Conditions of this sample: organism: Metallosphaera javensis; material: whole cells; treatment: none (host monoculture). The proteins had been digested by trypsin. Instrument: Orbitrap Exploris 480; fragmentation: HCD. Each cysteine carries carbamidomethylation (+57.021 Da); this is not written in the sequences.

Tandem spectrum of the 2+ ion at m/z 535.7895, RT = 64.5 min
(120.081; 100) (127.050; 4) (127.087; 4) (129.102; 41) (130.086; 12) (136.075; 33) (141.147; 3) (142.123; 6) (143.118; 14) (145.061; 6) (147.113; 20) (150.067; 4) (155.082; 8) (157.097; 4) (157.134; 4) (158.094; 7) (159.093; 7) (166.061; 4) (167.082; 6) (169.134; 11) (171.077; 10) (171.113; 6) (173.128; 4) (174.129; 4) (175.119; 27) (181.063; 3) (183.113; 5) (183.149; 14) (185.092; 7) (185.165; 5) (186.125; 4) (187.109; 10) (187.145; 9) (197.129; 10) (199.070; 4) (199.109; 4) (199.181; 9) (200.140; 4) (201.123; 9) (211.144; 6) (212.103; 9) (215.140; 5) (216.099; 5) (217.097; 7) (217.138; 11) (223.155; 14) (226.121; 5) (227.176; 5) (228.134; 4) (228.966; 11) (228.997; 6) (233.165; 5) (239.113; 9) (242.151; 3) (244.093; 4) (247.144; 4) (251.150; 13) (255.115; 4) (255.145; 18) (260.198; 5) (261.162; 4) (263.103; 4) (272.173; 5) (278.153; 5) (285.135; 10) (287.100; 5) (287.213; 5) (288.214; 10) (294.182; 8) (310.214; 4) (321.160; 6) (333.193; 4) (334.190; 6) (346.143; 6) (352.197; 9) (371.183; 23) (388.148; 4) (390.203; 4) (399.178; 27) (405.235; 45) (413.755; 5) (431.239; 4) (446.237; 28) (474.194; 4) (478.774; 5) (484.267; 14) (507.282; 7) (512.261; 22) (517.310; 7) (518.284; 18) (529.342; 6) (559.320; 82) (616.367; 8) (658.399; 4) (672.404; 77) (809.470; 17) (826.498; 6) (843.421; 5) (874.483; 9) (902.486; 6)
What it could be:
1. GGFHLLSSPR, confident
Chemical formula: C48H75N15O13; Precursor error: -2.3 ppm; Matched intensity: 52%; Bonds covered: 8 of 9; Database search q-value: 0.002; Termini: one end was not made by the enzyme
Identified fragments: 120.081 (imm. F), 157.097 (SP-CO internal), 158.094 (y1-NH3+), 167.082 (SP-H2O internal), 173.128 (LS-CO internal), 175.119 (y1+), 183.113 (LS-H2O internal), 185.092 (SP internal), 199.181 (LL-CO internal), 201.123 (LS internal), 223.155 (HL-CO internal), 227.176 (LL internal), 251.150 (HL internal), 255.145 (y2-NH3+), 272.173 (y2+), 285.135 (FH internal), 371.183 (a4+), 399.178 (b4+), 405.235 (y7++), 446.237 (y4+), 478.774 (y8++), 484.267 (a5+), 507.282 (y9++), 512.261 (b5+), 559.320 (y5+), 672.404 (y6+), 809.470 (y7+)